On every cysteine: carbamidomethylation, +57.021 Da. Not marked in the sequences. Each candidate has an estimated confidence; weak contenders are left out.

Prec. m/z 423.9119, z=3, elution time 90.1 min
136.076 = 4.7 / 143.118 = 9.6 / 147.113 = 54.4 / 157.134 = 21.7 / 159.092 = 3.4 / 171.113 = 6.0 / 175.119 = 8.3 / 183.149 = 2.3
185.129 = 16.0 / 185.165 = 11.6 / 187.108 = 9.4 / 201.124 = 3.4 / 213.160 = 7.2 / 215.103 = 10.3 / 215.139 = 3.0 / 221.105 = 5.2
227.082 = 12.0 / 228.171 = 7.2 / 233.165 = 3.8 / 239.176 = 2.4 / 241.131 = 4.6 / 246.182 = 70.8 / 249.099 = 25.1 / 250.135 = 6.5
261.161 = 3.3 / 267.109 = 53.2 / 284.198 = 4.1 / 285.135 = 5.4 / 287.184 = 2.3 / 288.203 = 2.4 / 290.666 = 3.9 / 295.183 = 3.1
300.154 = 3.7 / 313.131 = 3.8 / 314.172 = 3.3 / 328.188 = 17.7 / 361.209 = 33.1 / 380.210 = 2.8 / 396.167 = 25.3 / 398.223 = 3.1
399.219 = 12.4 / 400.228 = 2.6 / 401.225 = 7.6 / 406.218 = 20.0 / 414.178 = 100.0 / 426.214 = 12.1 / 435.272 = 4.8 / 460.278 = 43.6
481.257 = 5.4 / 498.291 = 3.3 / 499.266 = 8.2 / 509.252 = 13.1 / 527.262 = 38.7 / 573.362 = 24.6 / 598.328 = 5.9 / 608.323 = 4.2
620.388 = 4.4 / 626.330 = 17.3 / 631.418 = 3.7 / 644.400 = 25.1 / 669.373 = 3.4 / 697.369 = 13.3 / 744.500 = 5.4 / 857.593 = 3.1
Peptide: EHFLVALVDVK, high, 99%
Modified residues: none
Elemental formula: C60H96N14O16
Calculated mass: 1268.7129 Da
Precursor mass error: +0.8 ppm
Share of listed intensity explained: 80%
Measured neutral mass: 1268.714 Da
Annotation: 147.113 = y1, 246.182 = y2, 361.209 = y3, 460.278 = y4, 573.362 = y5, 287.184 = y5(2+), 644.400 = y6, 267.109 = b2, 414.178 = b3, 527.262 = b4, 626.330 = b5, 697.369 = b6, 228.171 = y2-H2O, 249.099 = b2-H2O, 396.167 = b3-H2O, 509.252 = b4-H2O, 608.323 = b5-H2O, 499.266 = a4, 669.373 = a6, 143.118 = VA-CO internal, 157.134 = AL-CO internal, 171.113 = VA internal, 185.129 = AL internal, 185.165 = LV-CO internal, 187.108 = VD-CO internal, 213.160 = LV internal, 215.103 = VD internal, 233.165 = FL-CO internal, 261.161 = FL internal, 284.198 = LVA internal, 285.135 = HF internal, 314.172 = VDV internal, 328.188 = LVD internal

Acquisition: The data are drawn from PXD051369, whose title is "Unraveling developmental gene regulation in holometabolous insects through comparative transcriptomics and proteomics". The sample originates from Bombyx mori. Sample conditions: material: whole animal; time: pupa, day 3 post-pupation; stage: pupa. Protease for the digest: trypsin. Peptides were fragmented with HCD and the spectra were recorded on Orbitrap Exploris 480.